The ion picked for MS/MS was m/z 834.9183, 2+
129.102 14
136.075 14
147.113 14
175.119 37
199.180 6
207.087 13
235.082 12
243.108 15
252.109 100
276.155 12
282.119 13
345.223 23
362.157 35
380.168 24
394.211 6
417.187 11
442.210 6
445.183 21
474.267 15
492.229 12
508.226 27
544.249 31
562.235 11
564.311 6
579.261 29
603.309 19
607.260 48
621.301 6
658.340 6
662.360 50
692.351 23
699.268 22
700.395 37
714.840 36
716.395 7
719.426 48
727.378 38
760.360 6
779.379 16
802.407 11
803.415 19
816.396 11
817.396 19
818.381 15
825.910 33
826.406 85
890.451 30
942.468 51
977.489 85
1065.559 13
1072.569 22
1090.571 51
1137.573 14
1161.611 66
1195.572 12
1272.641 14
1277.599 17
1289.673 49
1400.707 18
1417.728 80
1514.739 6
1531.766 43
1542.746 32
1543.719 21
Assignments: 175.12 [y(1)+ +R] | 345.22 [y(3)+ +GL] | 474.27 [y(4)+ +E] | 603.31 [y(5)+ +E] | 716.40 [y(6)+ +I] | 890.45 [y(8)+ +SS] | 977.49 [y(9)+ +S] | 1090.57 [y(10)+ +L] | 1161.61 [y(11)+ +A] | 1289.67 [y(12)+ +Q] | 1417.73 [y(13)+ +Q] | 1531.77 [y(14)+ +N] | 252.11 [b(2)+ +HN] | 380.17 [b(3)+ +Q] | 508.23 [b(4)+ +Q] | 579.26 [b(5)+ +A] | 692.35 [b(6)+ +L] | 779.38 [b(7)+ +S] | 1195.57 [b(11)+] | 1072.57 [y(10)-H2O+] | 1272.64 [y(12)-NH3+] | 1400.71 [y(13)-NH3+] | 1514.74 [y(14)-NH3+] | 235.08 [b(2)-NH3+] | 362.16 [b(3)-H2O+] | 562.24 [b(5)-NH3+] | 825.91 [prec-H2O++] | 826.41 [prec-NH3++] | 243.11 [internal-NQ]
Best hit: HNQQALSSSIEEGLR
Est. probability: 99%
Theoretical neutral mass: 1667.8227 Da; Precursor error: -0.4 ppm; Intensity explained: 59%; Bond coverage: 12 of 14; Protein: E3 ubiquitin-protein ligase RING1 (RING1, Q06587); Organism: Homo sapiens; Order taken from the database: G13-L14

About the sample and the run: Sample: Homo sapiens. Fragmentation technique: HCD.